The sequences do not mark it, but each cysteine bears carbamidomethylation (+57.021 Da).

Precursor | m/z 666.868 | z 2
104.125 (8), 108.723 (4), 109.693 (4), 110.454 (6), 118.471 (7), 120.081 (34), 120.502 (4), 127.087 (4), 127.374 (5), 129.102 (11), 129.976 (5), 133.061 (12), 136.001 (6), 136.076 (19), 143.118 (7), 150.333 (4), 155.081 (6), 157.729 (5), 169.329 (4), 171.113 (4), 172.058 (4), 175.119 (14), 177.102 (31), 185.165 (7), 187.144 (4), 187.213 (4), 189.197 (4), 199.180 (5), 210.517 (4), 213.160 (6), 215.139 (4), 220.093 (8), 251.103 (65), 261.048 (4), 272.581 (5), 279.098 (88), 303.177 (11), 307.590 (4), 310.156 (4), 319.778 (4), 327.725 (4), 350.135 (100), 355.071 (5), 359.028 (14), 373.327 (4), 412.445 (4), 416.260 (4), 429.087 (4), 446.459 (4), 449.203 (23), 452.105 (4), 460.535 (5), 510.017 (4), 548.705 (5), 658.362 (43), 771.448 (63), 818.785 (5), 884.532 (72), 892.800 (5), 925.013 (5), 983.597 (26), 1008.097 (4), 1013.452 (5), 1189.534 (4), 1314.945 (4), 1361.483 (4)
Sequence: DYAVILNQLGAR (confident)
Modified residues: none; Chemical formula: C59H97N17O18; Theoretical neutral mass: 1331.7197 Da; Cleavages seen: 8 of 11; Residues whose order the peaks leave open: D1-Y2, N7-Q8, G10-A11
Ions assigned: imm. Y 136.076; internal AV-CO 143.118; internal AV 171.113; y1 175.119; internal VI-CO 185.165; internal VI 213.160; a2 251.103; b2 279.098; y3 303.177; b3 350.135; y4 416.260; b4 449.203; y6 658.362; y7 771.448; y8 884.532; y9 983.597

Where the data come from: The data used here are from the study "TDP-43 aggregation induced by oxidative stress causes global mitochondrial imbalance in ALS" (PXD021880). Material from Mus musculus was analysed. The peptides come from proteins digested with trypsin. Analysis was carried out on Q Exactive HF. The peak lists were processed by MaxQuant, which moves fragments of known charge to their 1+ m/z.